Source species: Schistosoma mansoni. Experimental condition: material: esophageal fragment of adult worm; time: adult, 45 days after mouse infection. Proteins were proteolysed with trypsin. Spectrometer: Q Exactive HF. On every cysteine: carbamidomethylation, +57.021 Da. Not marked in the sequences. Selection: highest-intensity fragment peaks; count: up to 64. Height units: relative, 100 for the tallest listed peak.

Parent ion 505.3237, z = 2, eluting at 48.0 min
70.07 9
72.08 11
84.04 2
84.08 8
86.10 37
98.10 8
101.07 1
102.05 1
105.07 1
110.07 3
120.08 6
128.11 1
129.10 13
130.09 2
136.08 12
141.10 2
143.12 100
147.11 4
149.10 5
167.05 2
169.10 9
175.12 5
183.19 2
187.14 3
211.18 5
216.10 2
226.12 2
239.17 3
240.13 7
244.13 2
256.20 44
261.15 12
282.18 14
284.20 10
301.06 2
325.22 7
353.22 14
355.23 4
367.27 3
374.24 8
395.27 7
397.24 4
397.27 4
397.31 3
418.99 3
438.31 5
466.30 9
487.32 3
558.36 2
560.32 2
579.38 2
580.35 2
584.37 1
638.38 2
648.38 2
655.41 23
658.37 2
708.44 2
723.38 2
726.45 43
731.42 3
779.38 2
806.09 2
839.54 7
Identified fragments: 147.11 y1, 374.24 y3, 487.32 y4, 584.37 y5, 129.10 y1-18, 130.09 y1-17, 70.07 immonium P, 72.08 immonium V, 84.08 immonium K-17, 86.10 immonium L/I
Likeliest peptide: VTPKPLNLK - 85% or VTPKPLLNK - 5%
Modified residues: none
Mass error: -0.3 ppm
Share of listed intensity explained: 18%
Cleavages seen: 4 of 8
Protein's organism: Schistosoma mansoni
Precursor neutral mass: 1008.633 Da
Residues the ladder does not order: V1-K4, N7-L8